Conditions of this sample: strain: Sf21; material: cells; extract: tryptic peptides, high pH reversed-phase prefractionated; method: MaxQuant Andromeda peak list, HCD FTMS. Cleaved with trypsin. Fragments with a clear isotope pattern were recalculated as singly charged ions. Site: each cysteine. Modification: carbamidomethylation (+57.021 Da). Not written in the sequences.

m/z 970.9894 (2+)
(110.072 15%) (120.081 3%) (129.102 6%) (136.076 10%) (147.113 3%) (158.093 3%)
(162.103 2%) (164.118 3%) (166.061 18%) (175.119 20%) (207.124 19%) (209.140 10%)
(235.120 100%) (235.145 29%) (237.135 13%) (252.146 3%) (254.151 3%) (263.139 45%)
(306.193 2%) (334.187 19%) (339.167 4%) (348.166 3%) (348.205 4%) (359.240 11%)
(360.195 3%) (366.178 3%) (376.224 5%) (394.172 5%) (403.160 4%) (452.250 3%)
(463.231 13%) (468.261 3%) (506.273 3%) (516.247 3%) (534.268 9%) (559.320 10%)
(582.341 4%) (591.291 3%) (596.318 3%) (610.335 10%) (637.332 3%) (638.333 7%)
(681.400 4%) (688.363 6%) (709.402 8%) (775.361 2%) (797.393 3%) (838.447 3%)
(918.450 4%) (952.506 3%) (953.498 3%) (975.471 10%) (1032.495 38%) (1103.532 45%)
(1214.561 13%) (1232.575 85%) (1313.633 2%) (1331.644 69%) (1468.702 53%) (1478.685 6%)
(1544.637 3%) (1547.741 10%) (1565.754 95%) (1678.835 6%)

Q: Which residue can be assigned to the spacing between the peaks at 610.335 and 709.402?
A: They sit 99.067 apart, and that matches valine (V) (residue mass 99.068).

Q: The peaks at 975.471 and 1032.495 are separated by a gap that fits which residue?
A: The spacing of 57.024 matches glycine (G), whose residue mass is 57.021.

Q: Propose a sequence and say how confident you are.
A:
1. VYLPHVEAGGTEEAEALR (prob. 0.99)

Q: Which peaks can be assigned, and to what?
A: y1 175.119, y3 359.240, y5 559.320, y6 688.363, y8 918.450, y9 975.471, y10 1032.495, y11 1103.532, y12 1232.575, y13 1331.644, y14 1468.702, y15 1565.754, y16 1678.835, b2 263.139, b3 376.224, b5 610.335, b6 709.402, b7 838.447, y1-NH3 158.093, y12-H2O 1214.561, y13-H2O 1313.633, y15-H2O 1547.741, a2 235.145, a5 582.341, internal PH-CO 207.124, internal HV-CO 209.140, internal PH 235.120, internal HV 237.135, internal PHV 334.187, internal HVE-H2O 348.166, internal LPH 348.205, internal HVE 366.178, internal PHVE 463.231, internal PHVEA 534.268, internal PHVEAG 591.291, immonium H 110.072, immonium Y 136.076

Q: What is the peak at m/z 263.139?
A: The peak at m/z 263.139 belongs to b2, i.e. the first 2 residues (VY), charge 1+.

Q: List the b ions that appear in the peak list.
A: b2, b3, b5, b6 and b7.

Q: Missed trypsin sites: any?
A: Count: 0.

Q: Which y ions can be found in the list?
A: y1, y3, y5, y6, y8, y9, y10, y11, y12, y13, y14, y15 and y16.